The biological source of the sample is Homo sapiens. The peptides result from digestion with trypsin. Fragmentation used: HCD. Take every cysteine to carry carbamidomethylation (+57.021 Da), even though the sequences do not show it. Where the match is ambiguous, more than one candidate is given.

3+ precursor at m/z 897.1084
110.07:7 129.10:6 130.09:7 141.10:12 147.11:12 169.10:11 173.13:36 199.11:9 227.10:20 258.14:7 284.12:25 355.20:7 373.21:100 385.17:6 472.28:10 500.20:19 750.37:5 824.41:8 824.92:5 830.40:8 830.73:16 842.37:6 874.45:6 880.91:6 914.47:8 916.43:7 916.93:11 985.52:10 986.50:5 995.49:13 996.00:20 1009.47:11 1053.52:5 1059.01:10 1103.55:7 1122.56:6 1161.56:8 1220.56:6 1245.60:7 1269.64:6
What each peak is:
y1 +K: 147.11
y3 +PE: 373.21
y4 +V: 472.28
y8: 914.47
y9 +A: 985.52
y10 +H: 1122.56
y11 +F: 1269.64
y14++ +HLQ: 824.41
y17++ +GWV: 995.49
y19++ +TD: 1103.55
y22+++ +PAD: 830.40
b17++: 916.93
y1-H2O: 129.10
y1-NH3: 130.09
y2-H2O: 258.14
y3-H2O: 355.20
y17-H2O++: 986.50
a2: 173.13
PA-CO internal: 141.10
PA internal: 169.10
PE-CO internal: 199.11
PE internal: 227.10
PAD internal: 284.12
PADT internal: 385.17
PADTD internal: 500.20
imm(H): 110.07
y22+++ 13C: 830.73
y17++ 13C: 996.00
Candidate peptides:
* SLPADTDGWVHLQFHAGQAWVPEK, probability 90%
PTMs: none
Formula: C124H177N33O35
Monoisotopic mass: 2688.3085 Da
Bond coverage: 12 of 23
Protein: Developmental pluripotency-associated protein 4 (DPPA4, Q7L190)
Taxon: Homo sapiens
Order not shown by the fragments: S1-L2, P3-D5, T6-D7, G8-V10, H11-Q13, Q18-W20, P22-E23